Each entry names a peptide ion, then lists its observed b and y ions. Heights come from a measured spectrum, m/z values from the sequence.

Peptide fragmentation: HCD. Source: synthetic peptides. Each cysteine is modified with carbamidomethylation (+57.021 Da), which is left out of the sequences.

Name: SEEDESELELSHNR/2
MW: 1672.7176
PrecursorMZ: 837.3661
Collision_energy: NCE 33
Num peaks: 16
175.119 50 y1
217.082 100 b2
289.162 24 y2
346.124 19 b3
426.221 37 y3
461.151 33 b4
513.253 99 y4
590.194 22 b5
626.337 59 y5
729.329 24 y12++
755.379 75 y6
868.464 64 y7
997.506 38 y8
1084.538 66 y9
1213.581 26 y10
1328.608 24 y11

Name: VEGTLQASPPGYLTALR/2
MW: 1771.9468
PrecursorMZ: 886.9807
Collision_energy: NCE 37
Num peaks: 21
175.119 13 y1
229.118 20 b2
286.140 9 b3
288.203 2 y2
359.240 4 y3
387.187 10 b4
445.758 3 y8++
460.288 6 y4
494.285 9 y9++
500.271 4 b5
573.372 4 y5
628.330 2 b6
736.435 3 y6
793.457 4 y7
890.509 17 y8
987.562 100 y9
1074.594 51 y10
1145.631 44 y11
1273.690 25 y12
1386.774 7 y13
1544.843 1 y15

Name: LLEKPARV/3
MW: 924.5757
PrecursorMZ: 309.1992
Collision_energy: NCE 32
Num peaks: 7
221.642 5 y4++
274.187 3 y2
285.690 3 y5++
345.224 8 y3
442.277 100 y4
570.372 22 y5
699.415 13 y6

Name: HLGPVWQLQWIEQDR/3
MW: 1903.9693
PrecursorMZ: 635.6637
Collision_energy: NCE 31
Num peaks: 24
175.119 16 y1
251.150 16 b2
290.146 5 y2
308.172 4 b3
330.669 2 y5++
345.690 21 b6++
405.224 2 b4
409.719 11 b7++
418.204 18 y3
423.709 3 y6++
466.261 7 b8++
504.293 83 b5
547.247 58 y4
623.330 7 b10++
660.331 67 y5
690.372 29 b6
818.431 61 b7
846.410 100 y6
931.515 18 b8
974.469 40 y7
1059.573 25 b9
1087.553 28 y8
1215.612 2 y9
1245.653 6 b10

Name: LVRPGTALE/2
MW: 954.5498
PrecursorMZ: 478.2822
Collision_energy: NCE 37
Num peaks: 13
148.060 79 y1
213.160 4 b2
261.145 24 y2
312.695 3 b6++
348.214 4 b7++
369.261 30 b3
523.335 4 b5
587.304 3 y6
624.383 27 b6
695.420 100 b7
743.405 14 y7
808.504 15 b8
842.473 4 y8

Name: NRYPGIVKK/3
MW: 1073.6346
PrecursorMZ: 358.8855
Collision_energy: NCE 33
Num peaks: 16
147.113 31 y1
187.642 4 y3++
217.611 2 b3++
244.184 2 y4++
271.151 100 b2
275.208 47 y2
294.648 1 b5++
321.221 4 y6++
374.276 33 y3
434.215 92 b3
487.360 8 y4
544.382 19 y5
588.289 80 b5
641.434 4 y6
701.373 7 b6
800.441 3 b7

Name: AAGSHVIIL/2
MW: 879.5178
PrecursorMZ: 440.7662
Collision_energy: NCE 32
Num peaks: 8
132.102 48 y1
143.081 13 b2
245.186 14 y2
262.135 6 b6++
424.194 28 b5
523.262 100 b6
636.346 74 b7
749.430 10 b8

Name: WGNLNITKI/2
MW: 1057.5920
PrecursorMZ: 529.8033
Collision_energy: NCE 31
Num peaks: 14
132.102 19 y1
244.108 22 b2
260.197 62 y2
358.151 25 b3
361.245 46 y3
471.235 6 b4
474.329 15 y4
585.278 6 b5
588.372 32 y5
698.362 6 b6
701.456 19 y6
815.499 30 y7
872.520 100 y8
927.505 4 b8

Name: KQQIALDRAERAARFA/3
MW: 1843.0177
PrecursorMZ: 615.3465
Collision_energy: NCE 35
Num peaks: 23
237.123 5 y2
257.161 16 b2
346.204 15 y6++
385.219 13 b3
393.224 3 y3
410.725 2 y7++
446.243 5 y8++
464.262 5 y4
498.303 3 b4
524.294 100 y9++
535.299 13 y5
569.341 3 b5
581.807 5 y10++
638.349 8 y11++
655.370 7 b11++
673.868 18 y12++
691.400 7 y6
730.410 16 y13++
794.439 34 y14++
797.452 13 b7
820.442 5 y7
858.469 25 y15++
1153.632 3 b10

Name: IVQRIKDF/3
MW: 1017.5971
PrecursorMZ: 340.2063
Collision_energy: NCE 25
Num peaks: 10
166.086 9 y1
213.160 3 b2
281.113 10 y2
403.730 37 y6++
409.208 3 y3
453.264 100 y7++
497.319 3 b4
522.292 1 y4
678.393 5 y5
806.452 7 y6

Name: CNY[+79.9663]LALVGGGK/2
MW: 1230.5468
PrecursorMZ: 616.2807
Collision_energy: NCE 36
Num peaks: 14
147.113 45 y1
204.134 18 y2
261.156 27 y3
275.081 27 b2
301.187 6 y7++
318.177 100 y4
417.246 55 y5
518.111 40 b3
530.330 25 y6
601.367 40 y7
631.195 6 b4
702.232 6 b5
714.451 20 y8
957.481 14 y9

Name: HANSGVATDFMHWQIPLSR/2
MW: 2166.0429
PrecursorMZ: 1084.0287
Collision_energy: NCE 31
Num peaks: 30
175.119 12 y1
209.103 59 b2
323.146 10 b3
410.178 6 b4
467.200 14 b5
472.288 100 y4
566.268 21 b6
585.372 18 y5
637.305 12 b7
713.430 20 y6
853.380 20 b9
899.510 44 y7
922.959 7 y16++
979.981 22 y17++
1000.448 7 b10
1015.499 12 y18++
1036.569 25 y8
1131.489 11 b11
1167.609 15 y9
1268.548 11 b12
1314.678 33 y10
1429.704 19 y11
1530.752 25 y12
1582.686 11 b14
1601.789 38 y13
1695.770 18 b15
1700.858 7 y14
1757.879 14 y15
1844.911 12 y16
1958.954 13 y17

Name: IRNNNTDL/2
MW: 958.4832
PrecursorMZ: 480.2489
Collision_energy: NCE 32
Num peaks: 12
132.102 46 y1
247.129 36 y2
270.192 14 b2
306.664 12 b5++
348.177 18 y3
357.188 9 b6++
384.235 6 b3
498.278 33 b4
612.321 71 b5
713.369 28 b6
828.396 100 b7
846.406 7 y7